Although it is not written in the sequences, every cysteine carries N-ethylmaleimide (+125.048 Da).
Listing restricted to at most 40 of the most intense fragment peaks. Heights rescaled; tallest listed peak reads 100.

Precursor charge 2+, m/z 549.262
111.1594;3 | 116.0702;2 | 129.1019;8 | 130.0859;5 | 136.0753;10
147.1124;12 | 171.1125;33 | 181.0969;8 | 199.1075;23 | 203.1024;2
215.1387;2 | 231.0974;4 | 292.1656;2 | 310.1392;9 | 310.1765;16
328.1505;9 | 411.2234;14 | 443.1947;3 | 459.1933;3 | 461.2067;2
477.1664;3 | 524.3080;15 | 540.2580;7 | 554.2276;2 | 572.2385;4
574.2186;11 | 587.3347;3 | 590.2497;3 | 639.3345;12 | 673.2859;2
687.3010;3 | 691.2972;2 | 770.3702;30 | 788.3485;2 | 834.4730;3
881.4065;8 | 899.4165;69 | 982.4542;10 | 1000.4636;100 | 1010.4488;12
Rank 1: PTEMDLTYK
ID confidence: very strong
Alternatives: none found
Monoisotopic mass: 1096.5111 Da
Bond coverage: 8 of 8
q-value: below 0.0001
Residues the ladder does not order: none
Labelled peaks: 129.1019 -> y1-H2O, 130.0859 -> y1-NH3, 136.0753 -> imm. Y, 147.1124 -> y1, 171.1125 -> a2, 181.0969 -> b2-H2O, 199.1075 -> b2, 203.1024 -> int TE-CO, 215.1387 -> int LT, 231.0974 -> int TE, 292.1656 -> y2-H2O, 310.1392 -> b3-H2O, 310.1765 -> y2, 328.1505 -> b3, 411.2234 -> y3, 459.1933 -> b4, 461.2067 -> int MDLT, 477.1664 -> int TEMD, 524.3080 -> y4, 540.2580 -> precursor-H2O 2+, 574.2186 -> b5, 639.3345 -> y5, 687.3010 -> b6, 770.3702 -> y6, 788.3485 -> b7, 881.4065 -> y7-H2O, 899.4165 -> y7, 982.4542 -> y8-H2O, 1000.4636 -> y8

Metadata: The study's record names Yarrowia lipolytica and Rhodotorula toruloides. Experimental condition: strain: IFO0880; material: cells; method: label-free data-dependent acquisition, Orbitrap Fusion Lumos. The digest was prepared with trypsin. The method of fragmentation was HCD.